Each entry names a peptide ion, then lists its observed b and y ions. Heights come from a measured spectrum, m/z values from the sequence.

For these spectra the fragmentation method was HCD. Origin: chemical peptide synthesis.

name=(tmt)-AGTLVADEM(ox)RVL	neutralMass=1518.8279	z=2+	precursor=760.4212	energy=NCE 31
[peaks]
132.102 / 2 [y1]
231.170 / 9 [y2]
301.207 / 39 [b1]
358.229 / 24 [b2]
387.271 / 10 [y3]
459.276 / 26 [b3]
534.307 / 35 [y4]
572.361 / 39 [b4]
645.340 / 47 [b10^2+]
663.349 / 60 [y5]
671.429 / 50 [b5]
694.874 / 44 [b11^2+]
742.466 / 31 [b6]
778.376 / 4 [y6]
849.413 / 9 [y7]
857.493 / 100 [b7]
948.482 / 6 [y8]
986.536 / 42 [b8]
1061.566 / 4 [y9]
1162.614 / 6 [y10]
1219.635 / 8 [y11]

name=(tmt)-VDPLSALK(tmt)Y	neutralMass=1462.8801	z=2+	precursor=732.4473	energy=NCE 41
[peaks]
329.239 / 24 [b1]
444.266 / 100 [b2]
539.339 / 19 [y2]
541.318 / 4 [b3]
641.910 / 4 [b8^2+]
652.423 / 11 [y3]
654.402 / 6 [b4]
741.434 / 8 [b5]
810.492 / 11 [y5]
812.472 / 9 [b6]
923.576 / 3 [y6]
925.556 / 5 [b7]
1020.629 / 25 [y7]
1135.656 / 4 [y8]

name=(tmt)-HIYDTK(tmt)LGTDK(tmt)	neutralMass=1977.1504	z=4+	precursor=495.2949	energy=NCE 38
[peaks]
184.118 / 5 [b1^2+]
240.660 / 5 [b2^2+]
322.192 / 5 [b3^2+]
367.229 / 100 [b1]
376.276 / 62 [y1]
379.705 / 28 [b4^2+]
406.241 / 18 [b6^3+]
430.229 / 4 [b5^2+]
480.313 / 60 [b2]
491.303 / 31 [y2]
560.361 / 16 [y6^2+]
592.350 / 22 [y3]
608.858 / 24 [b6^2+]
610.884 / 22 [y7^2+]
643.377 / 6 [b3]
649.372 / 41 [y4]
665.400 / 9 [b7^2+]
668.398 / 27 [y8^2+]
693.911 / 3 [b8^2+]
744.435 / 5 [b9^2+]
749.930 / 12 [y9^2+]
758.403 / 11 [b4]
762.456 / 17 [y5]
859.451 / 3 [b5]

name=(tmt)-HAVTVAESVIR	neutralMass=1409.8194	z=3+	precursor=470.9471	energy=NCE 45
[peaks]
175.119 / 33 [y1]
184.118 / 15 [b1^2+]
219.637 / 10 [b2^2+]
269.171 / 6 [b3^2+]
288.203 / 8 [y2]
319.695 / 4 [b4^2+]
367.229 / 100 [b1]
369.229 / 1 [b5^2+]
387.271 / 6 [y3]
438.266 / 93 [b2]
474.303 / 30 [y4]
537.335 / 27 [b3]
603.346 / 15 [y5]
638.382 / 12 [b4]
674.383 / 30 [y6]
773.452 / 7 [y7]
874.499 / 4 [y8]

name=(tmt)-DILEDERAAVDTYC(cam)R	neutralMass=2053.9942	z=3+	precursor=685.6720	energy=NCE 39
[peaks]
175.119 / 37 [y1]
335.150 / 5 [y2]
345.197 / 43 [b1]
458.281 / 32 [b2]
498.213 / 5 [y3]
550.793 / 10 [b7^2+]
556.269 / 22 [y9^2+]
571.365 / 23 [b3]
586.311 / 2 [b8^2+]
599.261 / 57 [y4]
620.791 / 100 [y10^2+]
671.364 / 5 [b10^2+]
678.304 / 5 [y11^2+]
700.408 / 19 [b4]
714.288 / 15 [y5]
728.878 / 31 [b11^2+]
742.825 / 1 [y12^2+]
779.402 / 7 [b12^2+]
799.367 / 2 [y13^2+]
813.356 / 9 [y6]
815.435 / 55 [b5]
855.909 / 7 [y14^2+]
860.933 / 2 [b13^2+]
884.393 / 11 [y7]
944.477 / 4 [b6]
955.430 / 13 [y8]

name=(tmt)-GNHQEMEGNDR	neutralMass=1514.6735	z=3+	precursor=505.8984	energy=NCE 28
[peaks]
175.119 / 20 [y1]
269.650 / 34 [b3^2+]
333.680 / 82 [b4^2+]
398.201 / 100 [b5^2+]
401.235 / 25 [b2]
461.210 / 45 [y4]
463.721 / 16 [b6^2+]
528.242 / 11 [b7^2+]
538.294 / 77 [b3]
590.253 / 41 [y5]
671.288 / 18 [b10^2+]
721.293 / 70 [y6]
850.336 / 61 [y7]
978.395 / 11 [y8]

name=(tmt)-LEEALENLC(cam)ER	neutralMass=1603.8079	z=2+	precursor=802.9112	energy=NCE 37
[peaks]
175.119 / 40 [y1]
304.162 / 5 [y2]
343.254 / 100 [b1]
464.192 / 4 [y3]
472.297 / 18 [b2]
577.276 / 5 [y4]
601.339 / 23 [b3]
672.377 / 31 [b4]
691.319 / 18 [y5]
785.461 / 23 [b5]
820.362 / 7 [y6]
914.503 / 24 [b6]
933.446 / 8 [y7]
1004.483 / 21 [y8]
1028.546 / 22 [b7]
1133.526 / 15 [y9]
1141.630 / 7 [b8]
1301.661 / 2 [b9]
1430.703 / 11 [b10]

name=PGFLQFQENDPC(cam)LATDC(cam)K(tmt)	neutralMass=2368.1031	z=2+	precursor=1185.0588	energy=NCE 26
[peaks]
302.150 / 12 [b3]
376.276 / 12 [y1]
415.234 / 13 [b4]
536.306 / 29 [y2]
543.293 / 24 [b5]
651.333 / 10 [y3]
690.361 / 22 [b6]
752.381 / 21 [y4]
818.420 / 14 [b7]
823.418 / 21 [y5]
936.502 / 7 [y6]
947.462 / 14 [b8]
977.945 / 5 [y14^2+]
1061.505 / 5 [b9]
1176.532 / 90 [b10]
1193.586 / 100 [y8]
1308.613 / 17 [y9]
1422.656 / 10 [y10]
1551.698 / 9 [y11]
1826.825 / 4 [y13]

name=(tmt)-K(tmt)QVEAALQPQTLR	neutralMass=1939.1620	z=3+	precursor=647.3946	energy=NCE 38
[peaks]
175.119 / 46 [y1]
288.203 / 7 [y2]
294.218 / 18 [b1^2+]
307.685 / 7 [y5^2+]
358.247 / 46 [b2^2+]
389.251 / 7 [y3]
407.781 / 26 [b3^2+]
472.302 / 72 [b4^2+]
507.821 / 60 [b5^2+]
517.309 / 5 [y4]
543.340 / 100 [b6^2+]
587.428 / 7 [b1]
599.882 / 51 [b7^2+]
614.362 / 65 [y5]
663.911 / 55 [b8^2+]
677.378 / 1 [y12^2+]
715.487 / 4 [b2]
742.421 / 16 [y6]
776.467 / 1 [b10^2+]
814.555 / 1 [b3]
855.505 / 16 [y7]
883.532 / 8 [b12^2+]
926.542 / 14 [y8]
943.598 / 5 [b4]
997.579 / 19 [y9]
1014.635 / 4 [b5]
1085.672 / 6 [b6]
1126.621 / 17 [y10]
1198.756 / 6 [b7]
1225.690 / 6 [y11]
1326.815 / 3 [b8]
1353.749 / 6 [y12]

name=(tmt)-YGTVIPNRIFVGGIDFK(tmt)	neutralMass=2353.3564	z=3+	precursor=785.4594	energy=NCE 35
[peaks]
376.276 / 30 [y1]
393.234 / 26 [b1]
450.255 / 12 [b2]
523.344 / 100 [y2]
551.303 / 20 [b3]
565.830 / 24 [b8^2+]
622.372 / 11 [b9^2+]
638.371 / 20 [y3]
650.371 / 47 [b4]
690.914 / 2 [y10^2+]
695.906 / 11 [b10^2+]
745.440 / 12 [b11^2+]
747.935 / 1 [y11^2+]
751.455 / 5 [y4]
763.455 / 95 [b5]
773.951 / 5 [b12^2+]
796.462 / 25 [y12^2+]
802.462 / 7 [b13^2+]
808.477 / 12 [y5]
853.004 / 11 [y13^2+]
859.004 / 6 [b14^2+]
865.498 / 46 [y6]
902.538 / 10 [y14^2+]
916.517 / 81 [b15^2+]
953.062 / 8 [y15^2+]
964.567 / 18 [y7]
974.551 / 5 [b7]
981.572 / 37 [y16^2+]
990.051 / 5 [b16^2+]
1111.635 / 20 [y8]
1224.719 / 10 [y9]
1390.804 / 1 [b10]
1489.873 / 1 [b11]
1546.894 / 1 [b12]
1591.916 / 4 [y12]
1832.027 / 2 [b15]

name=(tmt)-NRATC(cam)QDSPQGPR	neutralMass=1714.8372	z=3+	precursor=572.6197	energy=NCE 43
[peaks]
175.119 / 35 [y1]
250.661 / 11 [b2^2+]
272.172 / 14 [y2]
277.656 / 4 [y5^2+]
329.193 / 24 [y3]
336.703 / 5 [b4^2+]
344.213 / 13 [b1]
416.718 / 6 [b5^2+]
457.252 / 11 [y4]
480.748 / 12 [b6^2+]
500.314 / 4 [b2]
538.261 / 100 [b7^2+]
554.305 / 71 [y5]
581.777 / 32 [b8^2+]
630.304 / 4 [b9^2+]
641.337 / 76 [y6]
672.399 / 6 [b4]
694.333 / 7 [b10^2+]
756.363 / 21 [y7]
771.370 / 4 [b12^2+]
884.422 / 10 [y8]
960.488 / 3 [b6]
1044.453 / 10 [y9]
1075.515 / 17 [b7]
1145.500 / 10 [y10]
1162.547 / 4 [b8]
1216.537 / 7 [y11]